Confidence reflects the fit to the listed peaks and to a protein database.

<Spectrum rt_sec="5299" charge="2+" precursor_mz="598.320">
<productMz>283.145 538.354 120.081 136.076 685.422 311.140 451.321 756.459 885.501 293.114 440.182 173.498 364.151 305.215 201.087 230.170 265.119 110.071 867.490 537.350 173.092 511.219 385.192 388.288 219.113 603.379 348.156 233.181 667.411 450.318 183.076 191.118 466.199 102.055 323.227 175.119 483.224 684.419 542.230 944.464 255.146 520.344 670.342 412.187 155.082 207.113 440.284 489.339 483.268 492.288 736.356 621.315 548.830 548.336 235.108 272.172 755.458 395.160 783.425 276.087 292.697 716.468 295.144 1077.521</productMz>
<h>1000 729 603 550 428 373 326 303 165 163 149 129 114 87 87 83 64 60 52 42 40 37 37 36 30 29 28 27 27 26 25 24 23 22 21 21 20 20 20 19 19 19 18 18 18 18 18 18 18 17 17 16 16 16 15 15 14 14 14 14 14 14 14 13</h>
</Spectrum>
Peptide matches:
#1 FYEAFSK[TMTpro] [0.98]
Calculated mass: 1194.6246 Da
Matched intensity: 86%
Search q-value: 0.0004
Precursor neutral mass: 1194.625 Da
Order not shown by the fragments: F1-Y2
Fragment matches: y1 +K[TMTpro] (451.32), y2 +S (538.35), y3 +F (685.42), y4 +A (756.46), y5 +E (885.50), b2 +FY (311.14), b3 +E (440.18), b4 +A (511.22), y2-H2O (520.34), y3-H2O (667.41), y5-H2O (867.49), a2 (283.15), a3 (412.19), a4 (483.22), internal EA-CO (173.09), internal EA-H2O (183.08), internal AF-CO (191.12), internal EA (201.09), internal FS-CO (207.11), internal AF (219.11), internal FS (235.11), internal YE-CO (265.12), internal YE (293.11), internal EAF (348.16), internal YEA (364.15), immonium E (102.06), immonium F (120.08), immonium Y (136.08), whole tag (305.22)

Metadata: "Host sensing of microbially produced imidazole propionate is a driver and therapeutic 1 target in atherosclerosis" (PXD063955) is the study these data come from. Species of origin: Mus musculus. The enzyme used for digestion was trypsin. Spectra from Orbitrap Fusion, fragmentation method HCD.